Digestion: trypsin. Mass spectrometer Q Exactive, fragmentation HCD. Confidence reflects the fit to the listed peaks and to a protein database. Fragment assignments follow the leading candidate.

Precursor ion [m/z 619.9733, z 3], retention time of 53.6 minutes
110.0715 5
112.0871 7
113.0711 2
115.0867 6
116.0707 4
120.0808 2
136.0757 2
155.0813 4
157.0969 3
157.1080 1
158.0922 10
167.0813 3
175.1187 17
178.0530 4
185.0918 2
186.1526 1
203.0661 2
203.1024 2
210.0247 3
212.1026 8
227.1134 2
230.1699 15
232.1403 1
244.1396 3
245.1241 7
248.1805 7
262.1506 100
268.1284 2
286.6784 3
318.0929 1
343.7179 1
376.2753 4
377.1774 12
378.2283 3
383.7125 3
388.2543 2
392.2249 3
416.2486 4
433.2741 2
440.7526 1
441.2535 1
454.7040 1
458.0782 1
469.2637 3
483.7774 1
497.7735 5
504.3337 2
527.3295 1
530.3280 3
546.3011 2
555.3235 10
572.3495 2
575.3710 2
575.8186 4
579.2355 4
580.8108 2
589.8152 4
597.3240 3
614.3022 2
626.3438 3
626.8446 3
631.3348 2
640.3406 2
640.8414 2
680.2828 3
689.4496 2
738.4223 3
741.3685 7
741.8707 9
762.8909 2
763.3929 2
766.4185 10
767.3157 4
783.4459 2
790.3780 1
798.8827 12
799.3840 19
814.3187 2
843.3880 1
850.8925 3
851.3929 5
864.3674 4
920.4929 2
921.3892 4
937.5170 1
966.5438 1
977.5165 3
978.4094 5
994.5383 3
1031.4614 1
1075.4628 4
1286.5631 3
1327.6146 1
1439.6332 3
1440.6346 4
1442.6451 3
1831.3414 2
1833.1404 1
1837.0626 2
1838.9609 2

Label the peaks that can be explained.
112.0871 (imm R-NH3) | 155.0813 (internal PG) | 157.0969 (internal PS-CO) | 157.1080 (y1-H2O) | 158.0922 (y1-NH3) | 167.0813 (internal PS-H2O) | 175.1187 (y1) | 185.0918 (internal PS) | 203.0661 (internal SD) | 212.1026 (internal PN) | 230.1699 (intact tag) | 244.1396 (y2-H2O) | 245.1241 (y2-NH3) | 262.1506 (y2) | 286.6784 (b2(2+)) | 318.0929 (internal SDD) | 377.1774 (y3) | 383.7125 (b4-NH3(2+)) | 388.2543 (a1) | 392.2249 (b4(2+)) | 416.2486 (b1) | 440.7526 (b5(2+)) | 441.2535 (b5(2+) 13C) | 469.2637 (b6(2+)) | 497.7735 (b7(2+)) | 546.3011 (b8(2+)) | 555.3235 (b2-NH3) | 572.3495 (b2) | 579.2355 (y5) | 580.8108 (b9-H2O(2+)) | 589.8152 (b9(2+)) | 614.3022 (precursor-NH3(3+)) | 631.3348 (b10-H2O(2+)) | 640.3406 (b10(2+)) | 640.8414 (b10(2+) 13C) | 680.2828 (y6) | 741.3685 (b12(2+)) | 741.8707 (b12(2+) 13C) | 766.4185 (b4-NH3) | 767.3157 (y7) | 783.4459 (b4) | 798.8827 (b13(2+)) | 799.3840 (b13(2+) 13C) | 864.3674 (y8) | 920.4929 (b6-NH3) | 921.3892 (y9) | 937.5170 (b6) | 966.5438 (a7) | 977.5165 (b7-NH3) | 978.4094 (y10) | 994.5383 (b7) | 1075.4628 (y11) | 1286.5631 (y13)

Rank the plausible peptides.
[+229.1629]-WRPNPGGPSTSDDSR - high, 99%